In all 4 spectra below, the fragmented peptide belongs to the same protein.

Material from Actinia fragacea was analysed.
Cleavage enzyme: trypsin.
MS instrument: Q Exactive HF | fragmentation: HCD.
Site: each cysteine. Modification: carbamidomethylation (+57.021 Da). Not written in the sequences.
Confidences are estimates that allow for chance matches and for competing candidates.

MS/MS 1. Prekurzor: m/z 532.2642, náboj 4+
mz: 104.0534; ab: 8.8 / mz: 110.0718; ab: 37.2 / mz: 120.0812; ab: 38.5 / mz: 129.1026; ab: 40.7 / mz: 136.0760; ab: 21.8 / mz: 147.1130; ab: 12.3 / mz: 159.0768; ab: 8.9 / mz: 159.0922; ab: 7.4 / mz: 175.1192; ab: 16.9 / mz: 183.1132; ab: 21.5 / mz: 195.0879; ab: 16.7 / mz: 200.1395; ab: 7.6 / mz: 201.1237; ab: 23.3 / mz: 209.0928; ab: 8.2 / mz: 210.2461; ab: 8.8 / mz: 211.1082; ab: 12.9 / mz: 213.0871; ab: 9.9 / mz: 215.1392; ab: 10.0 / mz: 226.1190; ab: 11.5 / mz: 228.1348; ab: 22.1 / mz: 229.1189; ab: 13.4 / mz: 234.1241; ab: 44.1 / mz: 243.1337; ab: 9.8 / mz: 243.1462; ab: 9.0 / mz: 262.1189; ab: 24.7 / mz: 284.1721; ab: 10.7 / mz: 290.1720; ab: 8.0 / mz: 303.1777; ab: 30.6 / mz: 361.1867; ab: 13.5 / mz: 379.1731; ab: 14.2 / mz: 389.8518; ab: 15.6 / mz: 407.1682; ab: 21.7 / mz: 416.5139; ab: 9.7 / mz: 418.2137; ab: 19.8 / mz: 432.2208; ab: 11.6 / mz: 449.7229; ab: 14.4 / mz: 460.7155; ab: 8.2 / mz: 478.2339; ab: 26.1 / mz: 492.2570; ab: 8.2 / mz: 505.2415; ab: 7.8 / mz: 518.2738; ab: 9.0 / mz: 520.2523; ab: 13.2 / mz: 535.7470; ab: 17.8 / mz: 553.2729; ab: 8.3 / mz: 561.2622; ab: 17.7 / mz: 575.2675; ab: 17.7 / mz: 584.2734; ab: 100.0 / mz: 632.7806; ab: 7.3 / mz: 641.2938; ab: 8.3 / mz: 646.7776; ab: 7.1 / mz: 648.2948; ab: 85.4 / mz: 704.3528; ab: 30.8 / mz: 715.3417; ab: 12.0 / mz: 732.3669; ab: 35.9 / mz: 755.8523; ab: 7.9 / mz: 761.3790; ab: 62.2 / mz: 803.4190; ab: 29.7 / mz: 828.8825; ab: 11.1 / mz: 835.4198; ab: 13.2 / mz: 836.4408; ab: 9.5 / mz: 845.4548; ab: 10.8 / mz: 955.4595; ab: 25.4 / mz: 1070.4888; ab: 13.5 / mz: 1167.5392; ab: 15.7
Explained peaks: 175.1192 y1, 303.1777 y2, 432.2208 y3, 561.2622 y4, 648.2948 y5, 761.3790 y6, 449.7229 y7^2, 955.4595 y8, 478.2339 y8^2, 1070.4888 y9, 535.7470 y9^2, 1167.5392 y10, 584.2734 y10^2, 389.8518 y10^3, 641.2938 y11^2, 828.8825 y14^2, 228.1348 b2, 732.3669 b6, 845.4548 b7, 575.2675 y10-H2O^2, 632.7806 y11-NH3^2, 211.1082 b2-NH3, 715.3417 b6-NH3, 200.1395 a2, 183.1132 LS-H2O internal, 195.0879 GH internal, 201.1237 LS internal, 213.0871 PD internal, 229.1189 DL internal, 243.1462 NK internal, 407.1682 PDGH internal, 505.2415 NKFD internal, 520.2523 PDGHL internal, 110.0718 imm. H, 120.0812 imm. F
Peptide: LNNKFDLNPDGHLSEEQR, confident

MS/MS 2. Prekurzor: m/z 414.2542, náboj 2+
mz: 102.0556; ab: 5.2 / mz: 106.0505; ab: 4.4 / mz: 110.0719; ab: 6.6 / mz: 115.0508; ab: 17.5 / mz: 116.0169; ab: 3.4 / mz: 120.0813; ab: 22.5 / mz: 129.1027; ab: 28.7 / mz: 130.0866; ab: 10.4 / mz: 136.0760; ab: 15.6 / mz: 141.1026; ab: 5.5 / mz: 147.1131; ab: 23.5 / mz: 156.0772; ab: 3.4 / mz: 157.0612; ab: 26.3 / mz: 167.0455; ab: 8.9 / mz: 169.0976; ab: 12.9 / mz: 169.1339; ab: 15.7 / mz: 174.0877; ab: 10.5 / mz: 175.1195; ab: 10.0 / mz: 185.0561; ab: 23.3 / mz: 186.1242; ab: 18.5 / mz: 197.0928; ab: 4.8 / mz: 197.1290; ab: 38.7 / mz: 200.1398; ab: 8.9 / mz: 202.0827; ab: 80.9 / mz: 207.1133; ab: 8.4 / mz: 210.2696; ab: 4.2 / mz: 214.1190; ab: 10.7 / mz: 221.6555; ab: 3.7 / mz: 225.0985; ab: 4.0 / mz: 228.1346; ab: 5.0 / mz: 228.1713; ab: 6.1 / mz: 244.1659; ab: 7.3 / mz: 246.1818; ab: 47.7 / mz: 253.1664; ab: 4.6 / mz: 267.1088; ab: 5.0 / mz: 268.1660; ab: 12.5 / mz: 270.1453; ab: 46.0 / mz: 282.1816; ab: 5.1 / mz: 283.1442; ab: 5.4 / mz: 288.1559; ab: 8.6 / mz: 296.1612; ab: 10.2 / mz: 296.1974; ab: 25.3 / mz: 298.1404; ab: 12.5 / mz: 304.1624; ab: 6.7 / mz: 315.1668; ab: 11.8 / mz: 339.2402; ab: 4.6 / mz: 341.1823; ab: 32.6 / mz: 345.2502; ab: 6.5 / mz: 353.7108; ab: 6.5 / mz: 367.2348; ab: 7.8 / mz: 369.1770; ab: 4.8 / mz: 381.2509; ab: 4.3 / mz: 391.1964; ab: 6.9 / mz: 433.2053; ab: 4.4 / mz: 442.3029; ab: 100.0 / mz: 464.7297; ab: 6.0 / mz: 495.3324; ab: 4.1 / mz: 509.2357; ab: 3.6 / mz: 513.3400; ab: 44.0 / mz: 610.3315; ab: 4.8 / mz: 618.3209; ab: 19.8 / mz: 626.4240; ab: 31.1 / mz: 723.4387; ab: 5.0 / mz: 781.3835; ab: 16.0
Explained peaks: 147.1131 y1, 246.1818 y2, 345.2502 y3, 442.3029 y4, 221.6555 y4^2, 513.3400 y5, 626.4240 y6, 202.0827 b2, 315.1668 b3, 129.1027 y1-H2O, 130.0866 y1-NH3, 228.1713 y2-H2O, 723.4387 y7-NH3, 185.0561 b2-NH3, 298.1404 b3-NH3, 369.1770 b4-NH3, 174.0877 a2, 141.1026 AP-CO internal, 169.0976 AP internal, 169.1339 PV-CO internal, 197.1290 PV internal, 200.1398 NL-CO internal, 228.1346 NL internal, 268.1660 APV internal, 282.1816 LAP internal, 296.1974 PVV internal, 367.2348 APVV internal, 381.2509 LAPV internal
Peptide: SNLAPVVK, confident

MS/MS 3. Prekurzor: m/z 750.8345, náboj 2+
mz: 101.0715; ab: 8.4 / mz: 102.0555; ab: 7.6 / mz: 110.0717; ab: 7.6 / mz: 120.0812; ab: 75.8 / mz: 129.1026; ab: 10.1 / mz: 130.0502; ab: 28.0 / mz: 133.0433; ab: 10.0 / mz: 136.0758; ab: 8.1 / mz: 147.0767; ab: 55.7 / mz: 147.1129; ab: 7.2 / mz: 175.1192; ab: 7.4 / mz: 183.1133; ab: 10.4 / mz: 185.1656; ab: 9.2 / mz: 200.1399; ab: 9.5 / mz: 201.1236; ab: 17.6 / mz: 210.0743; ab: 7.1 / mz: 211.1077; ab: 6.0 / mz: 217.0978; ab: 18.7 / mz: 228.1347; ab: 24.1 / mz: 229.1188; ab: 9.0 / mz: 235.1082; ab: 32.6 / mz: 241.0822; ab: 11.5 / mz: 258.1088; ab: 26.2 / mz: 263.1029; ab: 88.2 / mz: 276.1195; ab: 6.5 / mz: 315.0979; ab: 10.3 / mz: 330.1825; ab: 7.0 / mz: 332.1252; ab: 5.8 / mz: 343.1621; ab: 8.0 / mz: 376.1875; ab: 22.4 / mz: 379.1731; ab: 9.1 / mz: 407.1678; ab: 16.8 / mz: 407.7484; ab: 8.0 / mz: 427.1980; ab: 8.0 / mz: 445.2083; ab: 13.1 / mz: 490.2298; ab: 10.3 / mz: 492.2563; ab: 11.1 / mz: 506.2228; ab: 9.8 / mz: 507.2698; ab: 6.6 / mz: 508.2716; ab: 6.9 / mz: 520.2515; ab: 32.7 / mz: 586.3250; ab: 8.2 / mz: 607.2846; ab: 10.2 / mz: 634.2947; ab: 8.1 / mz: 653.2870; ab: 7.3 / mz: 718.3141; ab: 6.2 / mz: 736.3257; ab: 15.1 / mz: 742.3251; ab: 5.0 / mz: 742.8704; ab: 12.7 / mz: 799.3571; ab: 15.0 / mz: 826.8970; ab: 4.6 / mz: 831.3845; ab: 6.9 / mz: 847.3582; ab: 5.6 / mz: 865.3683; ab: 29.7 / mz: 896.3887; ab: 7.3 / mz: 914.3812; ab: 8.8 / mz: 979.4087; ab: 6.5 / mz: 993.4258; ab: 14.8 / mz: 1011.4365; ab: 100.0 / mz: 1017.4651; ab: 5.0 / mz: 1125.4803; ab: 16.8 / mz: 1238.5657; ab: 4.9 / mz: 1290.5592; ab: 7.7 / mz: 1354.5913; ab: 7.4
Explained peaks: 147.0767 y1, 276.1195 y2, 799.3571 y7, 914.3812 y8, 1011.4365 y9, 506.2228 y9^2, 1125.4803 y10, 1238.5657 y11, 263.1029 b2, 376.1875 b3, 490.2298 b4, 896.3887 b8, 1354.5913 b12, 130.0502 y1-NH3, 258.1088 y2-H2O, 993.4258 y9-H2O, 235.1082 a2, 183.1133 LS-H2O internal, 200.1399 LN-CO internal, 201.1236 LS internal, 228.1347 LN internal, 229.1188 DL internal, 343.1621 DLN internal, 407.1678 PDGH internal, 520.2515 PDGHL internal, 607.2846 PDGHLS internal, 101.0715 imm. Q, 102.0555 imm. E, 110.0717 imm. H, 120.0812 imm. F
Peptide: FDLNPDGHLSEEQ, confident

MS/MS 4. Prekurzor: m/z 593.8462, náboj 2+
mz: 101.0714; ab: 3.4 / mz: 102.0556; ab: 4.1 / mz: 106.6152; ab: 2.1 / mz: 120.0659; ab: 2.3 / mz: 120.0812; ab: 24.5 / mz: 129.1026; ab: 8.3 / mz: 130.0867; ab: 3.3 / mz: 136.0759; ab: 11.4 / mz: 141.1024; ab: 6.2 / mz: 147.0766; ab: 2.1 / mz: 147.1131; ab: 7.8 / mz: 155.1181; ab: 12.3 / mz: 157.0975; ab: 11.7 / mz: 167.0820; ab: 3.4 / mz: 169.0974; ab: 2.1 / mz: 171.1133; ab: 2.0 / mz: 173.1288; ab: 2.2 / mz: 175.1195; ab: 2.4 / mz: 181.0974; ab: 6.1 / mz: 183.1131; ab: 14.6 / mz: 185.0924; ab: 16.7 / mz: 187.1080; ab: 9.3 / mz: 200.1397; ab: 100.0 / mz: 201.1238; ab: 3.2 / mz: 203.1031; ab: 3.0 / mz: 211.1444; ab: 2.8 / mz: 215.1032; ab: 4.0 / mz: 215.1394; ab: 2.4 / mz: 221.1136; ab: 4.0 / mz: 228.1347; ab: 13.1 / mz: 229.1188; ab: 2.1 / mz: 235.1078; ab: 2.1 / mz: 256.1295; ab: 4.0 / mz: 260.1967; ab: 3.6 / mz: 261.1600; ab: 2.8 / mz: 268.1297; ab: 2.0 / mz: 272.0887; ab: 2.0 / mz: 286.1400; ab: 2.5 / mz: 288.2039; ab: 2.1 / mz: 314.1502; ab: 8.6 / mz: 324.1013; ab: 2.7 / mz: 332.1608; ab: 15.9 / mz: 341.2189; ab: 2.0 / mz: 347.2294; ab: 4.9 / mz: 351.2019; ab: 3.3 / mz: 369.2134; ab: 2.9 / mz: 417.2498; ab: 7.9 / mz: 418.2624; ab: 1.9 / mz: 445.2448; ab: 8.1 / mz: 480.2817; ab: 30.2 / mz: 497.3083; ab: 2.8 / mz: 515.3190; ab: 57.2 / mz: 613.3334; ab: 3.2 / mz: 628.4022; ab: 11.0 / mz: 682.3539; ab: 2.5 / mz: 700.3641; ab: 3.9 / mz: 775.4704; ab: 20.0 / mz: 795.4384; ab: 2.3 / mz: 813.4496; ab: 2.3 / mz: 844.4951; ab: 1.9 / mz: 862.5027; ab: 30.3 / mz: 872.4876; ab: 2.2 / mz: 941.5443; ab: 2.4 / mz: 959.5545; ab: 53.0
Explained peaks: 147.1131 y1, 260.1967 y2, 347.2294 y3, 418.2624 y4, 515.3190 y5, 628.4022 y6, 775.4704 y7, 862.5027 y8, 959.5545 y9, 480.2817 y9^2, 228.1347 b2, 129.1026 y1-H2O, 130.0867 y1-NH3, 497.3083 y5-H2O, 844.4951 y8-H2O, 941.5443 y9-H2O, 200.1397 a2, 141.1024 PA-CO internal, 157.0975 PS-CO internal, 167.0820 PS-H2O internal, 169.0974 PA internal, 173.1288 SL-CO internal, 183.1131 SL-H2O internal, 185.0924 PS internal, 201.1238 SL internal, 211.1444 IP internal, 235.1078 SF internal, 256.1295 PAS internal, 261.1600 FL internal, 314.1502 PSF-H2O internal, 332.1608 PSF internal, 369.2134 LPAS internal, 445.2448 IPSF internal, 613.3334 PSFLPA internal, 120.0812 imm. F
Peptide: NIPSFLPASLK, confident

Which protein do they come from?
Failed axon connections homolog (LOC116292858, A0A6P8HM51, Actinia tenebrosa).

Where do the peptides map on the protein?
NIPSFLPASLK (76-86), LNNKFDLNPDGHLSEEQR (133-150), FDLNPDGHLSEEQ (137-149), SNLAPVVK (185-192).

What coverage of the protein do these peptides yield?
Coverage: 37 of 402 residues, 9%.